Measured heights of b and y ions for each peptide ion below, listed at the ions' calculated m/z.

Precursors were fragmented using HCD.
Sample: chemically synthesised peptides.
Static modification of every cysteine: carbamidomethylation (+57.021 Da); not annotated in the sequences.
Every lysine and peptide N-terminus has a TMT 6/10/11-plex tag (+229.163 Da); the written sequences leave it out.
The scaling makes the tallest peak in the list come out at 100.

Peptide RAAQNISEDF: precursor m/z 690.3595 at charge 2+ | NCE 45
BEGIN PEAKS
(166.086,40) y1
(281.113,19) y2
(385.727,100) b5++
(386.271,12) b1
(442.269,10) b6++
(457.308,6) b2
(485.785,8) b7++
(528.346,19) b3
(550.307,4) b8++
(607.820,3) b9++
(656.404,25) b4
(770.447,73) b5
END PEAKS

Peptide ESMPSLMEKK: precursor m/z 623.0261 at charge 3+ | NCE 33
BEGIN PEAKS
(359.213,41) b1
(367.270,45) y2++
(376.276,36) y1
(431.792,16) y3++
(446.245,27) b2
(497.312,24) y4++
(553.854,10) y5++
(577.285,47) b3
(597.370,7) y6++
(645.896,100) y7++
(711.417,13) y8++
(733.534,7) y2
(746.401,14) b9++
(754.933,39) y9++
(761.370,9) b5
(862.576,7) y3
(874.454,8) b6
(993.617,4) y4
(1005.495,5) b7
(1290.786,5) y7
END PEAKS

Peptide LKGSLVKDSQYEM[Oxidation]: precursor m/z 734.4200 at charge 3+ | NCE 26
BEGIN PEAKS
(166.053,50) y1
(295.096,19) y2
(343.254,8) b1
(350.760,14) b2++
(422.786,8) b4++
(458.159,28) y3
(479.328,22) b5++
(528.863,22) b6++
(673.250,31) y5
(707.492,19) b7++
(765.005,100) b8++
(808.521,14) b9++
(872.550,36) b10++
(930.003,8) y12++
(954.082,39) b11++
(1018.603,39) b12++
(1145.535,6) y7
END PEAKS

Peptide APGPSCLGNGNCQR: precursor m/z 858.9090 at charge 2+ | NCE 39
BEGIN PEAKS
(175.119,19) y1
(301.207,100) b1
(303.178,5) y2
(398.260,4) b2
(455.282,12) b3
(463.208,5) y3
(631.772,8) y11++
(634.273,12) y5
(639.366,5) b5
(660.283,4) y12++
(708.809,27) y13++
(748.315,6) y6
(799.397,9) b6
(805.337,28) y7
(912.481,7) b7
(918.421,15) y8
(969.503,4) b8
(1078.452,10) y9
(1083.545,3) b9
(1165.484,6) y10
(1262.536,6) y11
(1319.558,10) y12
(1416.611,40) y13
END PEAKS

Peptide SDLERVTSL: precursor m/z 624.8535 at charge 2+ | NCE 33
BEGIN PEAKS
(132.102,9) y1
(219.134,37) y2
(317.202,56) b1
(320.182,11) y3
(415.732,71) b5++
(432.229,100) b2
(465.266,13) b6++
(515.790,23) b7++
(545.313,44) b3
(559.306,45) b8++
(575.351,32) y5
(674.356,40) b4
(704.394,12) y6
(817.478,64) y7
(932.505,9) y8
END PEAKS

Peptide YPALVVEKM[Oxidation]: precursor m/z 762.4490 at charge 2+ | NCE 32
BEGIN PEAKS
(393.234,100) b1
(490.286,3) b2
(523.311,7) y2
(561.323,9) b3
(566.336,5) y8++
(652.354,8) y3
(674.407,18) b4
(679.926,27) b8++
(751.422,13) y4
(773.476,19) b5
(850.491,7) y5
(872.544,10) b6
(963.575,3) y6
(1001.587,10) b7
(1034.612,2) y7
(1131.665,34) y8
END PEAKS

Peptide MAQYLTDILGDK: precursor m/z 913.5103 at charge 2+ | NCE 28
BEGIN PEAKS
(361.211,30) b1
(376.276,100) y1
(432.248,27) b2
(491.303,9) y2
(548.324,38) y3
(560.306,36) b3
(661.408,30) y4
(723.370,28) b4
(774.492,50) y5
(836.454,34) b5
(889.519,19) y6
(937.501,13) b6
(990.567,24) y7
(1052.528,45) b7
(1103.651,17) y8
(1165.612,19) b8
(1266.714,15) y9
(1278.697,13) b9
(1335.718,4) b10
(1394.773,7) y10
(1450.745,25) b11
(1465.810,10) y11
END PEAKS

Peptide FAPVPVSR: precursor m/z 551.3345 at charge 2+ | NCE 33
BEGIN PEAKS
(175.119,75) y1
(262.151,9) y2
(361.219,1) y3
(377.239,70) b1
(448.276,83) b2
(458.272,21) y4
(545.328,11) b3
(557.341,3) y5
(644.397,100) b4
(654.393,60) y6
(725.430,41) y7
(741.450,1) b5
(840.518,15) b6
(927.550,12) b7
END PEAKS

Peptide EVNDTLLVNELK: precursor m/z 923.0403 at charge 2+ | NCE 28
BEGIN PEAKS
(359.213,55) b1
(376.276,77) y1
(458.281,49) b2
(489.360,56) y2
(572.324,18) b3
(618.402,16) y3
(687.351,100) b4
(732.445,71) y4
(788.399,25) b5
(831.514,48) y5
(901.483,73) b6
(944.598,52) y6
(1014.567,50) b7
(1113.635,62) b8
(1158.729,83) y8
(1227.678,15) b9
(1273.756,18) y9
(1356.721,26) b10
(1387.799,39) y10
(1469.805,21) b11
(1486.868,21) y11
END PEAKS

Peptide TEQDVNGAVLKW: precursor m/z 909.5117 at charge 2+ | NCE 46
BEGIN PEAKS
(331.218,25) b1
(460.260,34) b2
(562.355,20) y2
(588.319,16) b3
(675.439,12) y3
(703.346,100) b4
(802.414,15) b5
(845.545,1) y5
(902.566,3) y6
(916.457,17) b6
(973.479,26) b7
(1044.516,19) b8
(1143.584,5) b9
(1256.668,1) b10
END PEAKS

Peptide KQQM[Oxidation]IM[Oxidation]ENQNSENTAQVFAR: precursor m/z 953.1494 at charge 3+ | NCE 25
BEGIN PEAKS
(175.119,21) y1
(393.224,57) y3
(492.293,29) y4
(552.336,57) b5++
(620.352,36) y5
(625.854,43) b6++
(690.375,50) b7++
(691.389,43) y6
(747.396,64) b8++
(811.426,100) b9++
(868.447,57) b10++
(906.479,50) y8
(911.963,36) b11++
(976.484,50) b12++
(1033.506,21) b13++
(1035.522,29) y9
(1119.548,29) b15++
(1122.554,57) y10
(1233.112,57) b17++
(1236.597,57) y11
(1306.646,29) b18++
(1342.165,29) b19++
(1478.698,29) y13
END PEAKS

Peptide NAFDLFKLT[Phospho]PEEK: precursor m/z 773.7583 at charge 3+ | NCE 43
BEGIN PEAKS
(344.213,50) b1
(376.276,67) y1
(415.250,33) b2
(505.318,32) y2
(562.319,20) b3
(647.882,34) b7++
(677.346,100) b4
(704.424,12) b8++
(731.414,87) y4
(790.430,29) b5
(843.457,4) b10++
(937.498,19) b6
END PEAKS

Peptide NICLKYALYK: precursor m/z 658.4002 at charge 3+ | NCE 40
BEGIN PEAKS
(344.213,100) b1
(376.276,75) y1
(457.297,38) b2
(539.339,63) y2
(544.339,25) b5++
(617.328,48) b3
(622.394,5) y6++
(625.870,19) b6++
(652.423,40) y3
(661.389,21) b7++
(717.931,9) b8++
(723.460,44) y4
(730.412,24) b4
(758.952,5) y8++
(815.494,5) y9++
(886.524,36) y5
(1087.670,15) b5
(1250.733,6) b6
END PEAKS

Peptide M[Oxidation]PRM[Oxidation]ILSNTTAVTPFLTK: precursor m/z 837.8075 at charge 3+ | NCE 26
BEGIN PEAKS
(376.276,6) y1
(417.768,18) y5++
(468.292,12) y6++
(477.323,12) y2
(590.407,6) y3
(703.870,12) b10++
(739.389,29) b11++
(788.923,53) b12++
(834.529,100) y5
(839.447,100) b13++
(935.576,35) y6
(1018.049,6) b16++
(1034.645,12) y7
(1105.682,6) y8
END PEAKS